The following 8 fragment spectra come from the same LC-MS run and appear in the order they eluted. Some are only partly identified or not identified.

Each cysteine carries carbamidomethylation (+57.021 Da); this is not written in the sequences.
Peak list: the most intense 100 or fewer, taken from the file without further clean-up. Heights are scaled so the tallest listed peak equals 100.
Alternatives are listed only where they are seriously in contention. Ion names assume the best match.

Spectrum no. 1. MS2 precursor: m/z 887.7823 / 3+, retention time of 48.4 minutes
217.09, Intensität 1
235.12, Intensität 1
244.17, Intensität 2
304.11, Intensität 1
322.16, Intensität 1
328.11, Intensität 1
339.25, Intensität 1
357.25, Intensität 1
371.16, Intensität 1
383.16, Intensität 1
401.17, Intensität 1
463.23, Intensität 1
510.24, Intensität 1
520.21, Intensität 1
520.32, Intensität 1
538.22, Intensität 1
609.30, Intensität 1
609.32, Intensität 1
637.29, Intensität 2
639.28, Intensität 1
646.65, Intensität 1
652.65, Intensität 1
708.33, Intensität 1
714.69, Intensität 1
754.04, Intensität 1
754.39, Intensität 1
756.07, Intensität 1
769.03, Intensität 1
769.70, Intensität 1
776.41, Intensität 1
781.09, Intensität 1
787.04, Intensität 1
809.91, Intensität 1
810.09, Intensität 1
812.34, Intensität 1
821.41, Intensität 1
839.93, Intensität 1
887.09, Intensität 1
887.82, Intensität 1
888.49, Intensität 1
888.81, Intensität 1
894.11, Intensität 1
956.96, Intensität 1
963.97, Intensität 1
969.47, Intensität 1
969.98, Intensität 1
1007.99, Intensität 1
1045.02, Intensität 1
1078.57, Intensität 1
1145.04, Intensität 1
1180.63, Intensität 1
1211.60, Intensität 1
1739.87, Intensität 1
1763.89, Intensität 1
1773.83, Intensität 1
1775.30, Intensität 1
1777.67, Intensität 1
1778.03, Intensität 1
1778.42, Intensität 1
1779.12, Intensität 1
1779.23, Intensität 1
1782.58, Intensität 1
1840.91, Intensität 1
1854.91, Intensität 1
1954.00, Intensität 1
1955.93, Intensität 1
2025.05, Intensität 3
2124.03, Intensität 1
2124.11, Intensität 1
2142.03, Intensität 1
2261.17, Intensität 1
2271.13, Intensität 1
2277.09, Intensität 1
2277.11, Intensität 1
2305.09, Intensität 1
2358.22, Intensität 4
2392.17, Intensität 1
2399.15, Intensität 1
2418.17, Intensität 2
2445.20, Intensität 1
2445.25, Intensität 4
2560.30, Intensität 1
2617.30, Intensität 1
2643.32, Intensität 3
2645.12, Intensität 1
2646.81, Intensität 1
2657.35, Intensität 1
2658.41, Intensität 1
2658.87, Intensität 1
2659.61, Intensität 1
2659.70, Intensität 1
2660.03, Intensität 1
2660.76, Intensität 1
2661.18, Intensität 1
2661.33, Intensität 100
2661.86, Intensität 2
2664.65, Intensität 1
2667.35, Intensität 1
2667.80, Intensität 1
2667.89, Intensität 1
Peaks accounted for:
b2: 217.09
y2: 244.17
b3: 304.11
y3: 357.25
b4-H2O: 383.16
b4: 401.17
y4: 520.32
b7: 708.33
b8: 821.41
b18-H2O++: 969.47
b10: 1078.57
y14: 1739.87
y15: 1840.91
b17: 1854.91
y16: 1954.00
b18: 1955.93
b19-H2O: 2124.03
b19: 2142.03
y19: 2261.17
a20: 2277.09
b20: 2305.09
y20: 2358.22
b21: 2418.17
y21: 2445.25
y22: 2560.30
p: 2661.33
Assignment: TDSPQ(-17.03)VPLTRPGETQTYTWYLPK
Reliability: 15%
Close rivals: TDSPQVPLTRPGETQ(-17.03)TYTWYLPK [15%]; another sequence or form [70%]
Localization is not certain.

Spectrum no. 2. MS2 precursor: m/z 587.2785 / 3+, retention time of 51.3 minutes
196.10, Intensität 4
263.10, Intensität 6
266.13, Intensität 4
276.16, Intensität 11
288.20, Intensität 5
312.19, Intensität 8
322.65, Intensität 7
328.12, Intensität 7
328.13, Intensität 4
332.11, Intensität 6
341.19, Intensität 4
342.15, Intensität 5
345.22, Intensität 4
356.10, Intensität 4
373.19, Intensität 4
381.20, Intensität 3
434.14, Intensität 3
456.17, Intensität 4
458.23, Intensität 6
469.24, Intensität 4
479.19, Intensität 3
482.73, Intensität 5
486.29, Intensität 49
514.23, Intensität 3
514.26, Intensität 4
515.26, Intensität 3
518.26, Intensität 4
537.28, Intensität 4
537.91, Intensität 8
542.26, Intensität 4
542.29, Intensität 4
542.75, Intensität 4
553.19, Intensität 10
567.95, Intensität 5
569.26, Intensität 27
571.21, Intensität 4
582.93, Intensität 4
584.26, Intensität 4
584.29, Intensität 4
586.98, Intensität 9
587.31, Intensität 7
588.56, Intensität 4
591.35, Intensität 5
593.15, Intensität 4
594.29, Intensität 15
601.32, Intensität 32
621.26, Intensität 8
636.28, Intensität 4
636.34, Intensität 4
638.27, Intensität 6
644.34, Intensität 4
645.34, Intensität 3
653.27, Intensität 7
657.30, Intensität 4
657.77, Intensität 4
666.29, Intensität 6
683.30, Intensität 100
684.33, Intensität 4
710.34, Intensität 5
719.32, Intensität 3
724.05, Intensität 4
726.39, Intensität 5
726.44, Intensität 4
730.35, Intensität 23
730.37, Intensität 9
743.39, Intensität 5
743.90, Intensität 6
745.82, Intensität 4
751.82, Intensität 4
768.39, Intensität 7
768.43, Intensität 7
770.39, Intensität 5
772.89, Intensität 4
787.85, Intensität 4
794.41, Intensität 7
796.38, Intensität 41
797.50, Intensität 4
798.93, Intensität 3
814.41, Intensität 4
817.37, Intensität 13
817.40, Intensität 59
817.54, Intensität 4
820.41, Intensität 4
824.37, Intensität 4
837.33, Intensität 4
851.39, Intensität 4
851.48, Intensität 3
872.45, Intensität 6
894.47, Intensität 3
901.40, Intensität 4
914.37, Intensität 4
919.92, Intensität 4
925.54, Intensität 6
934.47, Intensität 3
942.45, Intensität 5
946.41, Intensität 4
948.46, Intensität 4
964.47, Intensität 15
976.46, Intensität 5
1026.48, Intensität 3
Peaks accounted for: none
Assignment: none found

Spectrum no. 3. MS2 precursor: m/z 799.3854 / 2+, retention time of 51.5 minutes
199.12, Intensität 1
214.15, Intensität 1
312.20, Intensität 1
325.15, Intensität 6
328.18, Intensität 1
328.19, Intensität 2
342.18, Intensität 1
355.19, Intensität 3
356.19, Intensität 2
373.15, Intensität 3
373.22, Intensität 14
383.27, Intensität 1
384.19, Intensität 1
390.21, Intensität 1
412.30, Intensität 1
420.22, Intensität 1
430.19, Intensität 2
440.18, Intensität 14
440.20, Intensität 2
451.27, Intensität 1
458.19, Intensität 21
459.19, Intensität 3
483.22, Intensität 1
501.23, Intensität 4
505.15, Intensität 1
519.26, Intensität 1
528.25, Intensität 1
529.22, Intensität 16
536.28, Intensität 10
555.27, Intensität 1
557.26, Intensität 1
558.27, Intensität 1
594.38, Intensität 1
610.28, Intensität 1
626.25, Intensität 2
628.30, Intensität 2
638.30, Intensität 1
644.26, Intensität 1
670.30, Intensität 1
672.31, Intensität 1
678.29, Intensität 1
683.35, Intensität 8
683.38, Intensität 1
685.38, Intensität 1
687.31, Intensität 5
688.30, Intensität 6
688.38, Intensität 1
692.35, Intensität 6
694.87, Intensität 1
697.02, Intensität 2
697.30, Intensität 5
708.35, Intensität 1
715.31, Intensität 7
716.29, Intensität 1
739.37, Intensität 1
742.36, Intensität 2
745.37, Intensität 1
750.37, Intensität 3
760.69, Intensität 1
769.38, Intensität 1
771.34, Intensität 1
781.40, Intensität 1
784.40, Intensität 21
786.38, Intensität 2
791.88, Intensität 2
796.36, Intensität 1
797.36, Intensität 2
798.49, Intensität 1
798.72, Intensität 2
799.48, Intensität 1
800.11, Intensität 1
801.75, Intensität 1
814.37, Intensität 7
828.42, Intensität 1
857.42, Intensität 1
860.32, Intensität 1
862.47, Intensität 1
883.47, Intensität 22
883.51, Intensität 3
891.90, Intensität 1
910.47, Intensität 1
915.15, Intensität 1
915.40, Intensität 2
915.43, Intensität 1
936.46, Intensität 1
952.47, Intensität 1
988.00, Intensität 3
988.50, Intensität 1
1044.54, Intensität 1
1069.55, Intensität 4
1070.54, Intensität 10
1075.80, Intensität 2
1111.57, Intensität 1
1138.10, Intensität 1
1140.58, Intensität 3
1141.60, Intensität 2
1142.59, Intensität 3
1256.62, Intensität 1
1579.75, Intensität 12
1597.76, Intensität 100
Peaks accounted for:
b3-H2O: 325.15
int(DAW): 373.15
y3: 373.22
y6-NH3++: 384.19
b4-H2O: 440.18
b4: 458.19
a5: 501.23
y4-NH3: 519.26
b5: 529.22
y4: 536.28
y10++: 628.30
y5: 683.35
a6: 687.31
y11++: 692.35
b6-H2O: 697.30
b6: 715.31
y6: 784.40
a7: 786.38
b7-H2O: 796.36
b7-NH3: 797.36
b7: 814.37
y7: 883.47
b8: 915.43
y8: 1069.55
y9: 1140.58
p: 1597.76
Assignment: (+27.99)-ADKDAWVTFYPTR
Reliability: 85%
Close rivals: another sequence or form [15%]
Cleavages seen: 9 of 12
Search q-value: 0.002

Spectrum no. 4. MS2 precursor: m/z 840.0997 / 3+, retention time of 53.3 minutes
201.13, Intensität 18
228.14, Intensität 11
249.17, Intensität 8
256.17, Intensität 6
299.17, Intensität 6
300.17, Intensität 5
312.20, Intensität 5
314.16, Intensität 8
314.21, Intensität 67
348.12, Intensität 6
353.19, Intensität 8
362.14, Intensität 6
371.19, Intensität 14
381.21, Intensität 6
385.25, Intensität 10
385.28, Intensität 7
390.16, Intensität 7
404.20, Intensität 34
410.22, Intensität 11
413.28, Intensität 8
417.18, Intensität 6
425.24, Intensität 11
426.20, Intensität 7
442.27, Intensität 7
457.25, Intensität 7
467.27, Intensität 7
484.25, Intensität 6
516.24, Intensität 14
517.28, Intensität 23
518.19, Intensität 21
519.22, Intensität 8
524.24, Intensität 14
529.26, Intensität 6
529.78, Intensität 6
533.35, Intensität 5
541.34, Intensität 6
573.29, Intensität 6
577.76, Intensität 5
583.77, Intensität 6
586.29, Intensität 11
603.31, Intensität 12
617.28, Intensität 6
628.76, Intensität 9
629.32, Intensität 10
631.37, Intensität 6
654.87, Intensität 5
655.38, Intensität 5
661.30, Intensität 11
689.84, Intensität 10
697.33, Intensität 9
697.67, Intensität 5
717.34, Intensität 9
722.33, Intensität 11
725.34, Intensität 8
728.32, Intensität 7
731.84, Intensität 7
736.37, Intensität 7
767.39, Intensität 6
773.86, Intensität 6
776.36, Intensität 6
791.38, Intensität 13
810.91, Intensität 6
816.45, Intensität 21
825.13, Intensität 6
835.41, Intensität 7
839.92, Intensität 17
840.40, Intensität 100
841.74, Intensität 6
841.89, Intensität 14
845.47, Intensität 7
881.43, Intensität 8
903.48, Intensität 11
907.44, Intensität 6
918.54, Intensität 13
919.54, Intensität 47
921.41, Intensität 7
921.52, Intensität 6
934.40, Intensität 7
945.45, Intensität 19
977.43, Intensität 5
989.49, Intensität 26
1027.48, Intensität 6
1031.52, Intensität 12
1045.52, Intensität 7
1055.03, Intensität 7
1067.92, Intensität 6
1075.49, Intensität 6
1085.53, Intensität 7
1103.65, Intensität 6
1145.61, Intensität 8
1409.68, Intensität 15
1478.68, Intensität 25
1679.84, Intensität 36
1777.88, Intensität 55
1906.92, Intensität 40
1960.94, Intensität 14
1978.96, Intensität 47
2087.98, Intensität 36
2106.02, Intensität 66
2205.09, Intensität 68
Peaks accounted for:
b2: 201.13
int(VQA): 299.17
b3: 314.21
a4: 385.28
y3: 404.20
b4: 413.28
y4: 517.28
b5: 541.34
y6: 816.45
y7: 903.48
y16-NH3++: 945.45
y17++: 989.49
y15: 1777.88
y16: 1906.92
y17-NH3: 1960.94
y18-H2O: 2087.98
y18: 2106.02
y19: 2205.09
Assignment: SLLVQAEGTE(+14.02)KTETNSWLLCPK
Reliability: 10%
Close rivals: SLLVQAEGTEKTE(+14.02)TNSWLLCPK [10%]; SLLVQAE(+14.02)GTEKTETNSWLLCPK [5%]; another sequence or form [75%]
Localization is not certain.

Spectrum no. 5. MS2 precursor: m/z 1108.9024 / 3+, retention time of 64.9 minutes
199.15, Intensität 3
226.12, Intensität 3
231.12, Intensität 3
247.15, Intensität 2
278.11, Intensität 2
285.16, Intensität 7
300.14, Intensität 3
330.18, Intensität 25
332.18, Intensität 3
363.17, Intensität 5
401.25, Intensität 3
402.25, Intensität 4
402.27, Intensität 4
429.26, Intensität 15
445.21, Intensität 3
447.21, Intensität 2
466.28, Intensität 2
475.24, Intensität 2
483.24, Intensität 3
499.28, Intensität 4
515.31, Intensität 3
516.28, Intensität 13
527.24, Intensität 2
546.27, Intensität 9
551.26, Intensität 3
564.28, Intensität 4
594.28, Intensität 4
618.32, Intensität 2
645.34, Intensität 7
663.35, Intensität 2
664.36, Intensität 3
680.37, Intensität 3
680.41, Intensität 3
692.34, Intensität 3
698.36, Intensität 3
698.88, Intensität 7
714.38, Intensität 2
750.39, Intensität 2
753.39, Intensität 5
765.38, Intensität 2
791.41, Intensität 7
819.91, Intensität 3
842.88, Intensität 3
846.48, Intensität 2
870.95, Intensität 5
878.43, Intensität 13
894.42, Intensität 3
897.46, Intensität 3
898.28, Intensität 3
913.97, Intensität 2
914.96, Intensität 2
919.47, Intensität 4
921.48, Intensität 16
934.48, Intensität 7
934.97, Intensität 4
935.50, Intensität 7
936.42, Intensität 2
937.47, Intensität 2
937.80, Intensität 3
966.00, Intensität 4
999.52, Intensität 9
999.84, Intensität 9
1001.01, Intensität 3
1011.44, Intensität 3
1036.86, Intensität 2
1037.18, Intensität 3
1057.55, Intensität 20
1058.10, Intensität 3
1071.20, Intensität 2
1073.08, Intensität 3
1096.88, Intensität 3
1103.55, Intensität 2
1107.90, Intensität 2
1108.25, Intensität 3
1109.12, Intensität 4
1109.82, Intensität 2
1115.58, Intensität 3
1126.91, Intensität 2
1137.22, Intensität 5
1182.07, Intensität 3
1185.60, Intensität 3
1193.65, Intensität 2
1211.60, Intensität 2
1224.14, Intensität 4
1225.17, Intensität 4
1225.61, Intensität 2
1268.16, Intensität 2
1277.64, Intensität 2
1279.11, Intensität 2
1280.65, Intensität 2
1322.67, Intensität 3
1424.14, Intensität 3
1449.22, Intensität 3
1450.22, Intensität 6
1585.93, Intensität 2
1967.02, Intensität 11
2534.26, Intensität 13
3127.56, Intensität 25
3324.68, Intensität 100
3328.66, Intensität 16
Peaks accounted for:
b3: 330.18
int(SFQ): 363.17
b4: 429.26
b5: 516.28
b6-H2O: 645.34
b6: 663.35
y12++: 698.36
y13-H2O++: 753.39
b7: 791.41
y14++: 819.91
b8: 878.43
y16++: 934.48
y18++: 1057.55
b11: 1211.60
y21++: 1224.14
y11-H2O: 1280.65
y23-H2O++: 1322.67
y17: 1967.02
y22: 2534.26
p: 3324.68
Assignment: VVMVSFQSGYLFVQTDKPIYTPGSN(+0.98)VQYR
Reliability: 45%
Close rivals: VVMVSFQSGYLFVQTDKPIYTPGSNVQ(+0.98)YR [30%]; another sequence or form [25%]
Localization is not certain.

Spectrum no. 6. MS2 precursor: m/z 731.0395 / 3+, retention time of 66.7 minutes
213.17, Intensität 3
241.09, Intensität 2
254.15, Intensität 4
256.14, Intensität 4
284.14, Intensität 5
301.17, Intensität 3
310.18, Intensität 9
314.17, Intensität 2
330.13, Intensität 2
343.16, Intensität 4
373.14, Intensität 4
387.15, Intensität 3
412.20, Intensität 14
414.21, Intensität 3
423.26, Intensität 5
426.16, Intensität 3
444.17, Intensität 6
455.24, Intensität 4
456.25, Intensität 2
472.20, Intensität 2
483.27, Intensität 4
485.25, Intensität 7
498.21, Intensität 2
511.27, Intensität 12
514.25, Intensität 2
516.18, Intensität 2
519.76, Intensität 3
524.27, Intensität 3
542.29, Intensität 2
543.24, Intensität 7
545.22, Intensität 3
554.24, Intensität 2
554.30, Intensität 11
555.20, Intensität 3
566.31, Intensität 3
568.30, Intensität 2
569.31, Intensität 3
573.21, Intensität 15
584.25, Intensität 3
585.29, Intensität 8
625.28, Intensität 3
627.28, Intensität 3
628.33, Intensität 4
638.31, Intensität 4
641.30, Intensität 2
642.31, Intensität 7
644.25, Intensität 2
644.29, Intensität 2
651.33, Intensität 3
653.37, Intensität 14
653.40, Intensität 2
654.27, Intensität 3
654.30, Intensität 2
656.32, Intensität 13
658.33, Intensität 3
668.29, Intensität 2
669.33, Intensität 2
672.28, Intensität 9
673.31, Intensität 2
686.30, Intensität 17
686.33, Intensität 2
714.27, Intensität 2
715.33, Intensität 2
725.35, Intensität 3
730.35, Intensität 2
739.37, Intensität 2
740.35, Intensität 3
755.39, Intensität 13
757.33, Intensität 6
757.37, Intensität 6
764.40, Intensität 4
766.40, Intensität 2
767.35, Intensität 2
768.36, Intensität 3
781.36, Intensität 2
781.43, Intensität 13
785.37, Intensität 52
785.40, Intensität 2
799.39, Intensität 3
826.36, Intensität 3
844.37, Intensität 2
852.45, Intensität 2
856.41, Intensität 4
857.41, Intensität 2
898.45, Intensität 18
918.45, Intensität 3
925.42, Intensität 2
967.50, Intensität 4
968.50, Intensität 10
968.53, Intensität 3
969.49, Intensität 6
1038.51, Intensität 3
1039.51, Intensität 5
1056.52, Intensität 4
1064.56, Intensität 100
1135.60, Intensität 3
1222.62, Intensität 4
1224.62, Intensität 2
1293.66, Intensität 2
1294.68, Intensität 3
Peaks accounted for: none
Assignment: unassigned

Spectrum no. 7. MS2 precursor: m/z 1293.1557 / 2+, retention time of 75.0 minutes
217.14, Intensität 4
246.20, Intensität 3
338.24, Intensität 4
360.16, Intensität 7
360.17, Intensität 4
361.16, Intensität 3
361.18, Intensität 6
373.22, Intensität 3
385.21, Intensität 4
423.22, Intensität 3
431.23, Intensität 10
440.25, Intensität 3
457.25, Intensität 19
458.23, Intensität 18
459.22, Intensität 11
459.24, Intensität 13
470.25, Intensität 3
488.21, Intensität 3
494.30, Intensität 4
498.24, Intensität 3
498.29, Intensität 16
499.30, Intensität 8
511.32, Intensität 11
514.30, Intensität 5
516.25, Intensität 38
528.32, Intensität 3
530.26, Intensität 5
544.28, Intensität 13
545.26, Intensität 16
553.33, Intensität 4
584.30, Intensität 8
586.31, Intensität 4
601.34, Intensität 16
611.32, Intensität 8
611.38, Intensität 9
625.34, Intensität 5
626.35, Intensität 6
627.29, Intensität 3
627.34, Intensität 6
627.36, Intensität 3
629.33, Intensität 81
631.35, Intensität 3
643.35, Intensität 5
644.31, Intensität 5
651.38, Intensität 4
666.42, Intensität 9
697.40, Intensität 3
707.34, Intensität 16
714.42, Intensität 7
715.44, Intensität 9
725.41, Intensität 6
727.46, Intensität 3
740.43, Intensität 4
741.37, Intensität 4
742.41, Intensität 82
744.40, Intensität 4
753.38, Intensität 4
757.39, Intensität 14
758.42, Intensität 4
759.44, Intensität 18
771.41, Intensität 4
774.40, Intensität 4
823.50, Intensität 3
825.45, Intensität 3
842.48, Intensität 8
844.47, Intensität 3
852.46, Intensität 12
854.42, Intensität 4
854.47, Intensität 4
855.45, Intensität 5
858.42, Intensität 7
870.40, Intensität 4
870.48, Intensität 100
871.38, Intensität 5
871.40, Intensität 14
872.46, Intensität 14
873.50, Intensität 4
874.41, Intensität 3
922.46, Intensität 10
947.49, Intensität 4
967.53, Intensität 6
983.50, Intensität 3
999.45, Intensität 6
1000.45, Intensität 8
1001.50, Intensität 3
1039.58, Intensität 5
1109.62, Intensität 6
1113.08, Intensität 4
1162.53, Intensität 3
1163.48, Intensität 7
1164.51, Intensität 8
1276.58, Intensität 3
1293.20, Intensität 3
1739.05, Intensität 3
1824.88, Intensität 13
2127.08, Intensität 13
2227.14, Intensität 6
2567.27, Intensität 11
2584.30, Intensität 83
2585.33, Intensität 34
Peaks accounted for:
a2: 217.14
b3: 360.16
b3 M+1: 361.16
int(LN(+0.98)VG): 385.21
a4: 431.23
y4: 457.25
b4: 459.22
b5-H2O: 498.24
b5: 516.25
y5: 544.28
int(PAAVTI): 553.33
a6: 601.34
b6-H2O: 611.32
b6: 629.33
y6: 707.34
a7: 714.42
b7: 742.41
a8: 842.48
b8-H2O: 852.46
y7: 870.40
b8: 870.48
y7 M+1: 871.40
b9: 967.53
y8: 999.45
y8 M+1: 1000.45
b11: 1109.62
y20++: 1113.08
y9: 1162.53
y16-H2O: 1824.88
p: 2584.30
Assignment: MLN(+0.98)VGLLQPAAVTIYEYYSPNAR with an M+1 precursor
Reliability: 70%
Close rivals: another sequence or form [30%]

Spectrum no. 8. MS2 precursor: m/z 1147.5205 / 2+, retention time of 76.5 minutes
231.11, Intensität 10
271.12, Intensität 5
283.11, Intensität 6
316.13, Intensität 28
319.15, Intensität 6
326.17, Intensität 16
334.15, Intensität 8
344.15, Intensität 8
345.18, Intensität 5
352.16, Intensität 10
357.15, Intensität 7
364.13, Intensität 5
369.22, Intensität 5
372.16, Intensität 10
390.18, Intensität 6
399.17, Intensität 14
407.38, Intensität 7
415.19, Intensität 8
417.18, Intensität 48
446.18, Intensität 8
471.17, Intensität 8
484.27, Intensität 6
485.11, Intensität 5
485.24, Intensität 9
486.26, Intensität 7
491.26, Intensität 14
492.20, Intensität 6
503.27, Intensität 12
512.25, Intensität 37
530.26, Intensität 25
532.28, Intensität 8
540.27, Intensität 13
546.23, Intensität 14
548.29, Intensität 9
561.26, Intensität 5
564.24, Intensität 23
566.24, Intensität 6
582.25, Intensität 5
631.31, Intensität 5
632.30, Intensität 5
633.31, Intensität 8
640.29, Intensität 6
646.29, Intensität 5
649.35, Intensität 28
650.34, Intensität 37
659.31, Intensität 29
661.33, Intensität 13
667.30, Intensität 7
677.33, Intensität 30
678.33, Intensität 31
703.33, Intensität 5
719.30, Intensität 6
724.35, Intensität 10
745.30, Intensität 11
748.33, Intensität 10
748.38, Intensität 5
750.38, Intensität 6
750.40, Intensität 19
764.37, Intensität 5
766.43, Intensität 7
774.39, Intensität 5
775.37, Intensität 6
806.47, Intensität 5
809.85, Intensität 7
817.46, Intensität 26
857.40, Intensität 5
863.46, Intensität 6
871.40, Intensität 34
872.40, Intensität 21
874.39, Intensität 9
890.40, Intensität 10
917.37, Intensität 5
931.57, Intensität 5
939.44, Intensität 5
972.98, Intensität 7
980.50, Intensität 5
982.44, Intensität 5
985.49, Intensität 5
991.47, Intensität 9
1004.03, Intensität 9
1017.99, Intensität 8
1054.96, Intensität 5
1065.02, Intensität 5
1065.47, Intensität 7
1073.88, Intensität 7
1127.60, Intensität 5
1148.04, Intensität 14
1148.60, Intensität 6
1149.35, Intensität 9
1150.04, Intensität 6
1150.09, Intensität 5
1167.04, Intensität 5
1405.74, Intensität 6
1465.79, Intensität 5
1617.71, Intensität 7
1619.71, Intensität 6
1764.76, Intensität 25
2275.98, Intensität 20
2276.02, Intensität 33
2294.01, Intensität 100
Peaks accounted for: none
Assignment: unidentified

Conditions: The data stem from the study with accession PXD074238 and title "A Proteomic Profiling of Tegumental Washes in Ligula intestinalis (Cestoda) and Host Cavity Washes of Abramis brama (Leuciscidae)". The study characterises the host–parasite interface between Ligula intestinalis plerocercoids and their fish host, the common bream. Proteomes of tegumental washes from the parasite surface and of body cavity washes from infected and uninfected bream were compared, with each sample run in duplicate. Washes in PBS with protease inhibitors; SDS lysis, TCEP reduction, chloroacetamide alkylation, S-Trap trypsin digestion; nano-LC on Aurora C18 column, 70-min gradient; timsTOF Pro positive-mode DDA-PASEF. Experimental condition: extract: PBS wash with protease inhibitors. The peptides result from digestion with trypsin. Instrument | timsTOF Pro.